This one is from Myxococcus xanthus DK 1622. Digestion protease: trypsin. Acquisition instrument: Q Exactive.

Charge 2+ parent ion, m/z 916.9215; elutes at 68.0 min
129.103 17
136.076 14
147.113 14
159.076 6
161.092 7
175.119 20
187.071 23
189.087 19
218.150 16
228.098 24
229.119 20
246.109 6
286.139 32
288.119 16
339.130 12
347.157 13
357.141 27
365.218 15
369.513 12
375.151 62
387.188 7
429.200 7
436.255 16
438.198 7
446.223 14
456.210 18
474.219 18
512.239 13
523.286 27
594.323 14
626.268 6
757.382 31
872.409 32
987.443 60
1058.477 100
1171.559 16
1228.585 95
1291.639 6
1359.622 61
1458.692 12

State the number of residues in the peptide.
18 residues long.

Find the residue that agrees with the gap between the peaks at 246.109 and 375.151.
Delta = 129.042; match: glutamate (E) (residue mass 129.043).

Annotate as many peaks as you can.
y1+ +K	147.113
y2+ +A	218.150
y3+ +F	365.218
y4+ +A	436.255
y5+ +S	523.286
y6+ +A	594.323
y7+ +Y	757.382
y8+ +D	872.409
y9+ +N(deam)	987.443
y10+ +A	1058.477
y11+ +L	1171.559
y12+ +G	1228.585
y13+ +M	1359.622
y14+ +V	1458.692
b2+ +ST	189.087
b3+ +G	246.109
b4+ +E	375.151
b5+ +V	474.219
y1-H2O+	129.103
b3-H2O+	228.098
b4-H2O+	357.141
b5-H2O+	456.210
a2+	161.092
a4+	347.157
a5+	446.223
internal TG	159.076
internal GE	187.071
internal EV	229.119
internal GEV	286.139
internal TGE	288.119
internal TGEV	387.188
imm(Y)	136.076

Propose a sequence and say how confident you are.
STGEVMGLAN(deam)DYASAFAK - 99%

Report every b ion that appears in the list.
b2, b3, b4 and b5.

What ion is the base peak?
The peak at m/z 1058.477 belongs to y10+, i.e. the last 10 residues (ANDYASAFAK), charge 1+.

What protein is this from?
Carbamoyl phosphate synthase large chain (carB, Q1D6Y8), residues 914 to 931.